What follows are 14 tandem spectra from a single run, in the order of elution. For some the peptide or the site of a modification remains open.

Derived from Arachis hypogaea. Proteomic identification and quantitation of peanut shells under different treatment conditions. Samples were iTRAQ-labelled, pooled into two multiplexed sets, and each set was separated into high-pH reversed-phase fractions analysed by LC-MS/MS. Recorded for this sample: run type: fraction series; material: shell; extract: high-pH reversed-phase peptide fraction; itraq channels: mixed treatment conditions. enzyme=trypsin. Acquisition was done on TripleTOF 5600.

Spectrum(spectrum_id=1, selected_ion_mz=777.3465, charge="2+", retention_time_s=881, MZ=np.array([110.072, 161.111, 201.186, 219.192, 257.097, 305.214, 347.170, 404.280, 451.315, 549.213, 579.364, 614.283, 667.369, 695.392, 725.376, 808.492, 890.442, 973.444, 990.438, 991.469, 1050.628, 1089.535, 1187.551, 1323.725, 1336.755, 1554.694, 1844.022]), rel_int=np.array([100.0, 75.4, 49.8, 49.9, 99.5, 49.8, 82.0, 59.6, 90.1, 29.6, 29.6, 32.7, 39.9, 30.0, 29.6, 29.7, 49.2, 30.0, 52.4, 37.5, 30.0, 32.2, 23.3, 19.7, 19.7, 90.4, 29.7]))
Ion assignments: -
Possible identities: none found

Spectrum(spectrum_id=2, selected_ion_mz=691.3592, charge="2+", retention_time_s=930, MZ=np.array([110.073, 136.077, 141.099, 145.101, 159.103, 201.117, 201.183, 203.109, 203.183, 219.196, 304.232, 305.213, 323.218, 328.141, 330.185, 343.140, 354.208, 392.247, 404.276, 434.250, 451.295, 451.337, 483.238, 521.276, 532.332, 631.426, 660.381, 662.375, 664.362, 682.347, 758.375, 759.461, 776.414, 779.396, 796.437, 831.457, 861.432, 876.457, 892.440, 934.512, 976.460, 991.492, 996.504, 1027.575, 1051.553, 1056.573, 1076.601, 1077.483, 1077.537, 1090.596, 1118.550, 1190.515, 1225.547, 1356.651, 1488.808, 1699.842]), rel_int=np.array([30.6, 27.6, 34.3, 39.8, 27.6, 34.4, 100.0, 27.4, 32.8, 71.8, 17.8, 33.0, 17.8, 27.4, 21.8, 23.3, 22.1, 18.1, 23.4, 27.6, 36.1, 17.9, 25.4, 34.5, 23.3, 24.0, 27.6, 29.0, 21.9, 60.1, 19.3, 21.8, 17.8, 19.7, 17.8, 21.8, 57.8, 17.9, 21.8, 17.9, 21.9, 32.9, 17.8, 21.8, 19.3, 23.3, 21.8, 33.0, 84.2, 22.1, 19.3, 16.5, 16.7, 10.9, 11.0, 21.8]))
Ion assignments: -
Possible identities: unidentified

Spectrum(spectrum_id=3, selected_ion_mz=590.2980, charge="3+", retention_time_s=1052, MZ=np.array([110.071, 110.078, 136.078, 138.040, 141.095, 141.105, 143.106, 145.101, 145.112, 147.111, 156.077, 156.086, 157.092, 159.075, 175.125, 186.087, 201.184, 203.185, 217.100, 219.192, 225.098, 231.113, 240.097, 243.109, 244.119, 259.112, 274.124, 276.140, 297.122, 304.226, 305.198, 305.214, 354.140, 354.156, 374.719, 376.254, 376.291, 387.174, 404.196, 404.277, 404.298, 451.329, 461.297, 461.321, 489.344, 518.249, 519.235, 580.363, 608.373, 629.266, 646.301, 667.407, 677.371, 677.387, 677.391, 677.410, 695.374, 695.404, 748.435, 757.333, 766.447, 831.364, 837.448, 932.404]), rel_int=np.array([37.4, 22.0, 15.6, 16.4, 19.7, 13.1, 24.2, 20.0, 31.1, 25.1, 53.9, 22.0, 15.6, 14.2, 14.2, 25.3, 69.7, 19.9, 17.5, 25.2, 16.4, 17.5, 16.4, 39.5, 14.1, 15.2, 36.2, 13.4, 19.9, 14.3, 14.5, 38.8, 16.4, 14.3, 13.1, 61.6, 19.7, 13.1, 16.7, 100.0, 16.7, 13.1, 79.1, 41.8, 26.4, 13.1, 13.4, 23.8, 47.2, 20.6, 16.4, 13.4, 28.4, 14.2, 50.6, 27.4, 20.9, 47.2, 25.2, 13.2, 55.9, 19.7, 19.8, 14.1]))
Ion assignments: -
Possible identities: no peptide assigned

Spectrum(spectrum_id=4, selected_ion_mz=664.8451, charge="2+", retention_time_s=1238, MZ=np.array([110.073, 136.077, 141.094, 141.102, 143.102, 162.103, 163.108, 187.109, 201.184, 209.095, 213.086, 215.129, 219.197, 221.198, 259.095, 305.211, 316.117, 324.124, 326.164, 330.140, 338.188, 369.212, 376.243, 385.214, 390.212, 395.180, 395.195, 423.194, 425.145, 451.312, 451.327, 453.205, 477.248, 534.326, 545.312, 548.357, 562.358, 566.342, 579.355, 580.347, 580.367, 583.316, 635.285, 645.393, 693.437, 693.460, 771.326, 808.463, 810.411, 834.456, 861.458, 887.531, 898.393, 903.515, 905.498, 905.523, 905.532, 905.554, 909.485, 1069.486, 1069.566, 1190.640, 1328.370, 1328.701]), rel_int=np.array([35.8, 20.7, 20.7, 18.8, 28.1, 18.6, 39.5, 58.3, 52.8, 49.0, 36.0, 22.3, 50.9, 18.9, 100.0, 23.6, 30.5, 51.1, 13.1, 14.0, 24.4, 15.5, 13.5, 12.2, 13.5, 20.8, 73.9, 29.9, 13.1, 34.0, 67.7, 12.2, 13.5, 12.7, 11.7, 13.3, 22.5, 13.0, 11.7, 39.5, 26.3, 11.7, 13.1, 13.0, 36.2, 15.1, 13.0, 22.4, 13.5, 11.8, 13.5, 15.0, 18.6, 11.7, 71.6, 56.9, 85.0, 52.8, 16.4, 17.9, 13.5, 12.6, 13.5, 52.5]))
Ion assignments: -
Possible identities: no peptide assigned

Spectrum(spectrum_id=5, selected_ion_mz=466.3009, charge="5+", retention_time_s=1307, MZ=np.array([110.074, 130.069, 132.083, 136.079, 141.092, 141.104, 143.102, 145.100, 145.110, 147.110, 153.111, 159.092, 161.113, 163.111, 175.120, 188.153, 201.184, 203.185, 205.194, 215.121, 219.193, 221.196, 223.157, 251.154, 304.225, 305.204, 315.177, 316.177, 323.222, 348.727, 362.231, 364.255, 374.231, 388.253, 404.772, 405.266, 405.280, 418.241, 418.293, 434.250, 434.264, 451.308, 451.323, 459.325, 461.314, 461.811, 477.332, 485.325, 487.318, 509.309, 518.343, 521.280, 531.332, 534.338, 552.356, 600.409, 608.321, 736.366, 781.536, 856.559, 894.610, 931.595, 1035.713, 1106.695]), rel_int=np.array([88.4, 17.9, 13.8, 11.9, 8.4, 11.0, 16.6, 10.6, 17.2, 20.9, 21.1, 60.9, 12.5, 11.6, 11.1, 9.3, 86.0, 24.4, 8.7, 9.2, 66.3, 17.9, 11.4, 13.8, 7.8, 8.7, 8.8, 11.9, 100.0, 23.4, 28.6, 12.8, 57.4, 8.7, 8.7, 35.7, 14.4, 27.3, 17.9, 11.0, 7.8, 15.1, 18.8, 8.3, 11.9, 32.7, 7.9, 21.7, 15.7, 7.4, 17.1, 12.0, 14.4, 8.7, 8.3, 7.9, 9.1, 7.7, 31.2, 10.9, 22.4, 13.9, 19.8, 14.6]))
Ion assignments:
175.120,y1 +R
518.343,b4++
1106.695,b5 +A
Possible identities:
  [+304.2054]-AVK[+304.2054]QAVQRQIPILVR [0.25]
  other [0.75]

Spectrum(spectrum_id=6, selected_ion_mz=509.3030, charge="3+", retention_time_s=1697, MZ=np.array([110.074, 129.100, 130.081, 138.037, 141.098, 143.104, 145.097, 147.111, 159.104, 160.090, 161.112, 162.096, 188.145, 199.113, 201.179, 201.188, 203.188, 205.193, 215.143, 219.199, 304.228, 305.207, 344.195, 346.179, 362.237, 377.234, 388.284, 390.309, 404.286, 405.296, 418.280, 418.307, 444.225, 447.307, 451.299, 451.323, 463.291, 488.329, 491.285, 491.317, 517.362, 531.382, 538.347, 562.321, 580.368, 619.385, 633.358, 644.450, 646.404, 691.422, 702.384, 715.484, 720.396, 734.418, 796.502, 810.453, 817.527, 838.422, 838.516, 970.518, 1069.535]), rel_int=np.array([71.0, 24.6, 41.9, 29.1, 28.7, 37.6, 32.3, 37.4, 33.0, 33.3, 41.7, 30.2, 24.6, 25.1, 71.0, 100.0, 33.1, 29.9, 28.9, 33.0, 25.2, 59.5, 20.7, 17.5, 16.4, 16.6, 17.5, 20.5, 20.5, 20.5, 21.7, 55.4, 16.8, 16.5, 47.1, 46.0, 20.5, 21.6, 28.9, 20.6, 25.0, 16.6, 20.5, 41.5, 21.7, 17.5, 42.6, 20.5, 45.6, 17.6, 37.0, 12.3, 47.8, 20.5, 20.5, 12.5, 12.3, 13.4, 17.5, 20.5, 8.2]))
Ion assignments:
451.323,y1 +K[+304.2054]
580.368,y2 +E
491.285,b1 +[+304.2054]-W
562.321,b2 +A
633.358,b3 +A
720.396,b4 +S
702.384,b4-H2O
463.291,a1
Possible identities:
  [+304.2054]-WAASIIEK[+304.2054] [0.80]
  other [0.20]

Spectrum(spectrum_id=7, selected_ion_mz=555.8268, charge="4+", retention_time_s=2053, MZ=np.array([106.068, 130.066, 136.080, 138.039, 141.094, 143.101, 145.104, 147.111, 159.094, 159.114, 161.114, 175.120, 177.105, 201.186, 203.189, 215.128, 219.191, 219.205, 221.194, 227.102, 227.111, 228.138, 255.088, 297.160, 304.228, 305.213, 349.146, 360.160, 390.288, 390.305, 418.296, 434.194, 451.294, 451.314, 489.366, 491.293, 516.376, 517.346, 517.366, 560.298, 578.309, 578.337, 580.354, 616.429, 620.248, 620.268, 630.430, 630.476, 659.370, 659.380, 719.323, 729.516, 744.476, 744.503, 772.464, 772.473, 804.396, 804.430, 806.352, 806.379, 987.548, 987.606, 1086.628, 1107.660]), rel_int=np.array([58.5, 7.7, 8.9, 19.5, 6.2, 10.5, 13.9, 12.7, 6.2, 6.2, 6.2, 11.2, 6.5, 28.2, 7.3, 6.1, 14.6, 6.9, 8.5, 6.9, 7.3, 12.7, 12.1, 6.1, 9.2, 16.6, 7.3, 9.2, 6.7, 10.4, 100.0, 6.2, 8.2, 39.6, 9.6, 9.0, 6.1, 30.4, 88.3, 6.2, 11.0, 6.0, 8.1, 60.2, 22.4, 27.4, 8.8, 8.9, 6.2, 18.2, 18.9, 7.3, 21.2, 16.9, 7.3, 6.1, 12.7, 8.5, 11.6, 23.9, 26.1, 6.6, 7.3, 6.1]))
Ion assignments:
175.120,y1 +R
517.366,b2 +[+304.2054]-VI
616.429,b3 +V
729.516,b4 +I
489.366,a2
305.213,tag ion
Possible identities:
  [+304.2054]-VIVIGAGPSGLTAARHLQR [0.35]
  other [0.65]

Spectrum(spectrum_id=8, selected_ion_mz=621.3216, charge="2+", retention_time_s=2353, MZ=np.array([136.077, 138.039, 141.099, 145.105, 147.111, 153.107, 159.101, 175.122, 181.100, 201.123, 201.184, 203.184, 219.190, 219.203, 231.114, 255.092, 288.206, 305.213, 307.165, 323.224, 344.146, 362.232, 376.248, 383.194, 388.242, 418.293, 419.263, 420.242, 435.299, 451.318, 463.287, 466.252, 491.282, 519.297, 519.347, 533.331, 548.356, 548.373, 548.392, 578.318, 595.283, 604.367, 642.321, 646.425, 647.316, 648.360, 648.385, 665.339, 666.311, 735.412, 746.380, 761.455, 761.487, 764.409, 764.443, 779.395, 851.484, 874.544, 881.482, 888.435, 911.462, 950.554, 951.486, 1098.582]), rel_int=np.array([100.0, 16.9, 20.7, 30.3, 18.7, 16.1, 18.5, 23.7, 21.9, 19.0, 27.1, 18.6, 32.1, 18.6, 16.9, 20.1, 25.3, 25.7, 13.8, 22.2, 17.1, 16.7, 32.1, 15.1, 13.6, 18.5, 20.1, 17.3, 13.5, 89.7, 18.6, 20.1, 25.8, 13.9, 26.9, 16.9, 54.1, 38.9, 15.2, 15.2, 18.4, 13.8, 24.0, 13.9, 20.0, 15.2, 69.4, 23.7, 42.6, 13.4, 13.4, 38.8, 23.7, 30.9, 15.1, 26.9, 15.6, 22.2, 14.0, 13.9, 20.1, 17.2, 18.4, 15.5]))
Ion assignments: -
Possible identities: unknown

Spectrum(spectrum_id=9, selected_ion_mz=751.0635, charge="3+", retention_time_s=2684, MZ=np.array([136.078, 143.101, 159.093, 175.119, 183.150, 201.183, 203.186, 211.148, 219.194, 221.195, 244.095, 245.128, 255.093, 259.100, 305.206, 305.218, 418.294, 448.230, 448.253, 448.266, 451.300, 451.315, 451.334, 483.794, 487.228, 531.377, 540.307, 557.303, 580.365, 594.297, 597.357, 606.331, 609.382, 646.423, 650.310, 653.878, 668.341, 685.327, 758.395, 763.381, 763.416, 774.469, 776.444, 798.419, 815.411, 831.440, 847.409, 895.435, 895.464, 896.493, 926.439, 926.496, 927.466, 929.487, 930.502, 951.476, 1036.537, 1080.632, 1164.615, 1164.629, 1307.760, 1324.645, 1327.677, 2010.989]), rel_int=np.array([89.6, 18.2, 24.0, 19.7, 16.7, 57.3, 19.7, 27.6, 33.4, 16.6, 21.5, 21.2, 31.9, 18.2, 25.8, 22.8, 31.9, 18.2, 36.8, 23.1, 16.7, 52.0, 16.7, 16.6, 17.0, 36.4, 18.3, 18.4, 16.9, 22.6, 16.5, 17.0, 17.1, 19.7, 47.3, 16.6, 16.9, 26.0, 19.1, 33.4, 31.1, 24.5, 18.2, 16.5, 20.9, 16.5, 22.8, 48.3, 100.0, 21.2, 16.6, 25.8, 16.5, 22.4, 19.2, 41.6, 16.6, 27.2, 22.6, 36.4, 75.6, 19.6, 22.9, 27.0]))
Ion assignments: -
Possible identities: unknown

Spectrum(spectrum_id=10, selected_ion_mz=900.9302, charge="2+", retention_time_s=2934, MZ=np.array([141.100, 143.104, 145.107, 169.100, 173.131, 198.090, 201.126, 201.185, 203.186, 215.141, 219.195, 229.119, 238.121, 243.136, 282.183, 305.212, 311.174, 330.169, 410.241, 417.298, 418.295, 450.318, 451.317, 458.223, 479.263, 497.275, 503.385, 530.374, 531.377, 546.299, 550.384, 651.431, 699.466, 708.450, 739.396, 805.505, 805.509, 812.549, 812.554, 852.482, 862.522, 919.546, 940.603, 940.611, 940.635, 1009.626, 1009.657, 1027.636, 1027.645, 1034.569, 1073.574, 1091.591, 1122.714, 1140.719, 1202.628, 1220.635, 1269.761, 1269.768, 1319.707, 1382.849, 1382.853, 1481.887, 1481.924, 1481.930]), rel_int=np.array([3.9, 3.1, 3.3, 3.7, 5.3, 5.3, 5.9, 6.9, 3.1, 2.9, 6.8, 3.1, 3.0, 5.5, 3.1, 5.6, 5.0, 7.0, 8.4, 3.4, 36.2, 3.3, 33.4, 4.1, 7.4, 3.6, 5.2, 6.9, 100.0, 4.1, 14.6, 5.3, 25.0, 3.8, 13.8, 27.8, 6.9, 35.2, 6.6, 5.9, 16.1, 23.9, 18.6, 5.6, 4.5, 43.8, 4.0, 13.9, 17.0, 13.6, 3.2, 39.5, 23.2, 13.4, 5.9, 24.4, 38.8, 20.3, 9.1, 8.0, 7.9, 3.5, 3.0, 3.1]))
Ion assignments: -
Possible identities: no reliable match

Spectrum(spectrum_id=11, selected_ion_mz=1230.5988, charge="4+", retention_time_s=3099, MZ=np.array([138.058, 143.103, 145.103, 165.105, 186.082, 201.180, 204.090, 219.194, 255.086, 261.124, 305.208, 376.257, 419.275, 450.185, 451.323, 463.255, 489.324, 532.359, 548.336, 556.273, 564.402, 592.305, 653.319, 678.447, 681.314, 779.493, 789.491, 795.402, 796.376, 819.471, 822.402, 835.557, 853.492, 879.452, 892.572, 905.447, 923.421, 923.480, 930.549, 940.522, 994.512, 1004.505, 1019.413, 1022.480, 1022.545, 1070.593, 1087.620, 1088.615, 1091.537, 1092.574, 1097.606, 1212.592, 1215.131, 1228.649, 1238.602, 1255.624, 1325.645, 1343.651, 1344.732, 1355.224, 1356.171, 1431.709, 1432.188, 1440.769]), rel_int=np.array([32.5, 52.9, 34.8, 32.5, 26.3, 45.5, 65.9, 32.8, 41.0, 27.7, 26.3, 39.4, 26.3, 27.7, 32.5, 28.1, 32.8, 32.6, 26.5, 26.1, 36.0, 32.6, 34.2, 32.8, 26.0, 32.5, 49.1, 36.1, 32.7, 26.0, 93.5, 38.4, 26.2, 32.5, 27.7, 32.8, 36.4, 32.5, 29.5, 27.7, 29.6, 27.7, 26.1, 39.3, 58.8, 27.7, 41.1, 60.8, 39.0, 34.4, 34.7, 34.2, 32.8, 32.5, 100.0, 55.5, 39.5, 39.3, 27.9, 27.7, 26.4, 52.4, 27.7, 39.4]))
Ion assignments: -
Possible identities: none found

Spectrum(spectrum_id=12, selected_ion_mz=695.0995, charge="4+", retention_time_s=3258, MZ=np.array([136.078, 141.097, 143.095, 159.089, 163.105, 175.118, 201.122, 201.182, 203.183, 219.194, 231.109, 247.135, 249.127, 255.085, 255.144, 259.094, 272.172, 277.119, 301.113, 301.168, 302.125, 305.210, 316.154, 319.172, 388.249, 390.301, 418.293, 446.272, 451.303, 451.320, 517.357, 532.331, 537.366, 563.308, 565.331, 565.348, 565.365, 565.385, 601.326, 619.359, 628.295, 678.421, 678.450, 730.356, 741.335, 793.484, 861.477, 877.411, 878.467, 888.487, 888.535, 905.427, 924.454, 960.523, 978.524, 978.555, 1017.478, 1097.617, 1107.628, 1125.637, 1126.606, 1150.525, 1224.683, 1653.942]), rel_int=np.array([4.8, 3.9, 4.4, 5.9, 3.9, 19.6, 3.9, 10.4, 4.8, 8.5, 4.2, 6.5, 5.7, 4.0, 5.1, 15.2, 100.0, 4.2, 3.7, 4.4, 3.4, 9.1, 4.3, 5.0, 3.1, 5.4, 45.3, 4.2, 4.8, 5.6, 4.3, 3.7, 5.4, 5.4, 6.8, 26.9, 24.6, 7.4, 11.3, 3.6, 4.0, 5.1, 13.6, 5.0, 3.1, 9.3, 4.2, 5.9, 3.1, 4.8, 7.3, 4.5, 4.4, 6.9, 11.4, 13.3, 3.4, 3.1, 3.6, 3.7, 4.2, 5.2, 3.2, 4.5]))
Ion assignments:
451.320,y1 +K[+304.2054]
565.365,y2 +N
418.293,b1 +[+304.2054]-L
390.301,a1
305.210,tag ion
Possible identities:
  [+304.2054]-LAATVMANNNNNNHNNNSNK[+304.2054] [0.30]
  [+304.2054]-PTGFDRFGFPLASRWATFM[+15.9949]PR [0.10]
  other [0.60]
Another sequence also explains some of the peaks.

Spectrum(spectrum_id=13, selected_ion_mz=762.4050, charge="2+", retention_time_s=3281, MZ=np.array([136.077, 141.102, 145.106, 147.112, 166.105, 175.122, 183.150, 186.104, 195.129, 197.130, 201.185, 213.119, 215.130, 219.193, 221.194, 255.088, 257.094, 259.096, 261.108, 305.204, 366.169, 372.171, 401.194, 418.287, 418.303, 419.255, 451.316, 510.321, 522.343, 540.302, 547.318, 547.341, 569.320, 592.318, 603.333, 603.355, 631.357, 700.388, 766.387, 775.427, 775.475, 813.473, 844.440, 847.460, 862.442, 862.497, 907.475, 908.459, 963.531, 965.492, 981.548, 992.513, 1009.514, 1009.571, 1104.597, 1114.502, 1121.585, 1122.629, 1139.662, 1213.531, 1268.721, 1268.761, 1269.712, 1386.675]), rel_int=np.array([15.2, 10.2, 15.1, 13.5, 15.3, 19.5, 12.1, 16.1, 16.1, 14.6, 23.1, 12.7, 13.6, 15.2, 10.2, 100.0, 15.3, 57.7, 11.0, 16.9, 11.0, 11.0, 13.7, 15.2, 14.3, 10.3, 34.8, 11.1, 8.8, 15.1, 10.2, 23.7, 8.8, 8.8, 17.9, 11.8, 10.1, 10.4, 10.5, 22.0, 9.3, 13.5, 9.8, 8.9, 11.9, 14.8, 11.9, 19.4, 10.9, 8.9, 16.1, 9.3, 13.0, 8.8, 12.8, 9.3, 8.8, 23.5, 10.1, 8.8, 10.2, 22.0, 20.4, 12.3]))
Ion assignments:
175.122,y1 +R
775.427,y7
1104.597,y10 +LSE
907.475,b6
1121.585,b8 +IT
Possible identities:
  [+304.2054]-DLSEASITLDR [0.65]
  other [0.35]

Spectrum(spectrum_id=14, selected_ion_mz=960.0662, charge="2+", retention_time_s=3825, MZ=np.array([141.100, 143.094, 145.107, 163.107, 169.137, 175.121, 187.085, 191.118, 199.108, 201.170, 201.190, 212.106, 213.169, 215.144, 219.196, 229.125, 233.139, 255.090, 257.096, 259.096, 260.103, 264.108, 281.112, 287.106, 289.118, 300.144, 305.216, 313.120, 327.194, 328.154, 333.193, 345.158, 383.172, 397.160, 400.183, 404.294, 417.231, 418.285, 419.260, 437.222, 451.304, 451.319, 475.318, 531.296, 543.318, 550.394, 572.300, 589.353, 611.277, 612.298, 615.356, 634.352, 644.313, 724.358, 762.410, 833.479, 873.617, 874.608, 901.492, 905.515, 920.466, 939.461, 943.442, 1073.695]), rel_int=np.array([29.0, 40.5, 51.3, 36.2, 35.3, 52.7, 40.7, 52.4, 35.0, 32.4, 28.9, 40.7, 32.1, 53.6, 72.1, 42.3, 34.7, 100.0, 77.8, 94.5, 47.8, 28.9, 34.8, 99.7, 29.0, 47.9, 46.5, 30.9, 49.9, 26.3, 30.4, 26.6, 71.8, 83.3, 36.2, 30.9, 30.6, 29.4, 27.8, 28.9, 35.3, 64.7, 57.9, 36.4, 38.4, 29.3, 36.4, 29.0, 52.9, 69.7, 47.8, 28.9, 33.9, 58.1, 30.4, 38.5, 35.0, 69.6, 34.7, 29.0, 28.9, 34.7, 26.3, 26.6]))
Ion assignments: -
Possible identities: no reliable match